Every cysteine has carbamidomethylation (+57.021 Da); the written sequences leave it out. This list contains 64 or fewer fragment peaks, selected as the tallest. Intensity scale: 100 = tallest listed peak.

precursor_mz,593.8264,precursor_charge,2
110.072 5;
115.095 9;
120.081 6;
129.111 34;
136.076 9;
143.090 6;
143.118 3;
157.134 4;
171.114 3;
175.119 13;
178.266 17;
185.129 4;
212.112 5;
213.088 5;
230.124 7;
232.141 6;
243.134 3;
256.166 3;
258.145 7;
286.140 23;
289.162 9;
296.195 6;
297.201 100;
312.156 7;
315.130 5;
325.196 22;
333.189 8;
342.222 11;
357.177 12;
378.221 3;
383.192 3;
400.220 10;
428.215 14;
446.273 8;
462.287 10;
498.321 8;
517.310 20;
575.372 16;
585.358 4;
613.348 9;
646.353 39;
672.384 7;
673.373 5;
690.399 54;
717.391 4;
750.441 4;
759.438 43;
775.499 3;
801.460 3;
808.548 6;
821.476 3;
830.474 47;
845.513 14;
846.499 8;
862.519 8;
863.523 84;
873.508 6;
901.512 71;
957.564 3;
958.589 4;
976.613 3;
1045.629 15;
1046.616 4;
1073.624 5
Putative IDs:
#1 DGIAAIEAITGR, 99%
PTMs: none; Chemical formula: C50H87N15O18; Monoisotopic mass: 1185.6354 Da; Error: +2.4 ppm; Explained intensity: 36%; Cleavages seen: 9 of 11; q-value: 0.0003; Source protein: Pyruvate, phosphate dikinase (ppdK, Q2KBH2); Position in protein: 71-82; Protein's organism: Rhizobium etli
Marked peaks: 175.119 y1; 232.141 y2; 333.189 y3; 446.273 y4; 517.310 y5; 646.353 y6; 759.438 y7; 830.474 y8; 901.512 y9; 286.140 b3; 357.177 b4; 428.215 b5; 258.145 a3; 400.220 a5; 256.166 int. IAA

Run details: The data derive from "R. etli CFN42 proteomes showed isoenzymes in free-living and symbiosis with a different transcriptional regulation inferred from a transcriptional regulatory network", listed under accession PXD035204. This sample is of Rhizobium etli CFN 42 origin. Recorded for this sample: strain: CFN42; material: free-living cells; setting: free-living culture; time: 6 h growth; medium: minimal medium with ammonium chloride and succinate. Proteins were proteolysed with trypsin. Measured on LTQ (HCD).